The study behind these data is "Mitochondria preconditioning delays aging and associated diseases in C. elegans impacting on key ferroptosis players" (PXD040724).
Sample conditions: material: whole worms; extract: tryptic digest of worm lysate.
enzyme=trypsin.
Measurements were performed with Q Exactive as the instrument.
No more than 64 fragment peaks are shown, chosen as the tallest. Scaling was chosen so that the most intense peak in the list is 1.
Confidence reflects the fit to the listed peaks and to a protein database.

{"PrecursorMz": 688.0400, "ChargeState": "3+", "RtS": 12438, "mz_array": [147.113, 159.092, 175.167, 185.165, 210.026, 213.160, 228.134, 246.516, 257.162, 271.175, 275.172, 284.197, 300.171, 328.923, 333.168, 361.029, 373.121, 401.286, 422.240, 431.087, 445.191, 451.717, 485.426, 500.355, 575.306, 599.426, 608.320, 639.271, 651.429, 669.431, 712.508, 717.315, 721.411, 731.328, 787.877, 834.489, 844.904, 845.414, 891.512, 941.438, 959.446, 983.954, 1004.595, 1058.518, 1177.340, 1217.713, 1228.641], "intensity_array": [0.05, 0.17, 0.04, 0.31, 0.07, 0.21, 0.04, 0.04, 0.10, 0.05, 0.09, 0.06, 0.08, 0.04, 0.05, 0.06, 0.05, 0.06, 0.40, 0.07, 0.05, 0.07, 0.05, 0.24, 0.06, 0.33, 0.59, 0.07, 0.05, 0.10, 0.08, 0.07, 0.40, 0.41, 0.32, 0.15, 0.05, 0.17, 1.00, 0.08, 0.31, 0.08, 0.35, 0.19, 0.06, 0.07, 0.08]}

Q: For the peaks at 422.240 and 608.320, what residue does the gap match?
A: For a gap of 186.080, the match is tryptophan (W), with residue mass 186.079.

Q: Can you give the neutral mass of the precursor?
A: 2061.098 Da, the result of (m/z minus 1.00728) times 3.

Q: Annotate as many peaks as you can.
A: 147.113 y1 | 159.092 imm. W | 185.165 a2 | 213.160 b2 | 228.134 internal GIG | 257.162 y2-H2O | 275.172 y2 | 284.197 internal LGL | 300.171 internal LW | 422.240 y3 | 445.191 internal LESD | 608.320 y4 | 721.411 y5 | 834.489 y6 | 845.414 b8 | 891.512 y7 | 941.438 b10-H2O | 959.446 b10 | 1004.595 y8 | 1058.518 b11 | 1217.713 y11 | 1228.641 b13

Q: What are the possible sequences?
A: VLESDMGIGGVLGLLWFQK - very strong

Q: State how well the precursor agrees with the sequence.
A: The m/z should be 688.0396 in theory, so the error is +0.6 ppm.

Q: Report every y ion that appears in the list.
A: y1, y2, y3, y4, y5, y6, y7, y8 and y11.

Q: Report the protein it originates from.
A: Probable ATP-citrate synthase (acly-1, P53585), residues 862 to 880 (shared; other genes: 1).

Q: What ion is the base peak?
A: m/z 891.512 is y7: the last 7 residues (GLLWFQK), charge 1+.